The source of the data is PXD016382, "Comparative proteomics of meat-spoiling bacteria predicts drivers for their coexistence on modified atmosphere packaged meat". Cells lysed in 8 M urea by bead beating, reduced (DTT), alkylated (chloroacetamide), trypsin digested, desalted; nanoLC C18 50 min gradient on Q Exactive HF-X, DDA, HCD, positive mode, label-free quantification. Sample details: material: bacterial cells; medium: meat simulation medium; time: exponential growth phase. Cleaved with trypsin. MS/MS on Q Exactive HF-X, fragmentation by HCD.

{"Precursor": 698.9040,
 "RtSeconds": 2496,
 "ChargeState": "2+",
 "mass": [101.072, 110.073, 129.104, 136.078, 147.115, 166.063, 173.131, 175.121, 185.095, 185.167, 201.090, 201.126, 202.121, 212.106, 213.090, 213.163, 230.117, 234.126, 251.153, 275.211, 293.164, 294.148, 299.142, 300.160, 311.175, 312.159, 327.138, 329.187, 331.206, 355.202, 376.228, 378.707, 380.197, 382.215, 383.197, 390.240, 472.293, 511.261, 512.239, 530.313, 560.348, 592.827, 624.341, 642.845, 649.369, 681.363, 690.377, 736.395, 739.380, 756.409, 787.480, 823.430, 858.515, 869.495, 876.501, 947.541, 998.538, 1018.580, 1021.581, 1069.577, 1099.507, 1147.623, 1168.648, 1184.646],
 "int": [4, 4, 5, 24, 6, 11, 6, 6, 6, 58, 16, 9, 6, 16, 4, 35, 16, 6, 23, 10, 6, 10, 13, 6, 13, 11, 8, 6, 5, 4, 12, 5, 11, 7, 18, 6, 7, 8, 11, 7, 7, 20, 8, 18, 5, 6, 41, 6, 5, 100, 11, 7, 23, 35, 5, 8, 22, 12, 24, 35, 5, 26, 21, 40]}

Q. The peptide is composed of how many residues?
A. Residue count: 12.

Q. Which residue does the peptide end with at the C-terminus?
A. Residue: lysine (K).

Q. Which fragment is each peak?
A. 147.115 y1, 275.211 y2, 390.240 y3, 560.348 y5, 787.480 y7, 858.515 y8, 1021.581 y9, 1184.646 y10, 592.827 y10++, 649.369 y11++, 213.163 b2, 376.228 b3, 129.104 y1-H2O, 185.167 a2, 511.261 IYYA internal, 136.078 Imm-Y

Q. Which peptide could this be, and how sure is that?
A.
- VIYYANLAVDKK (confidence 99%)

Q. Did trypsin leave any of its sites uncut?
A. It contains 1, located after K11.

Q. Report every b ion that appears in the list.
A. b2 and b3.

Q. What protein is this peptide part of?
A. Helix-turn-helix transcriptional regulator (C122C_1533, A0A9Q3SVL9, Leuconostoc gasicomitatum), residues 132 to 143.

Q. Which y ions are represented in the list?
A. y1, y2, y3, y5, y7, y8, y9, y10 and y11.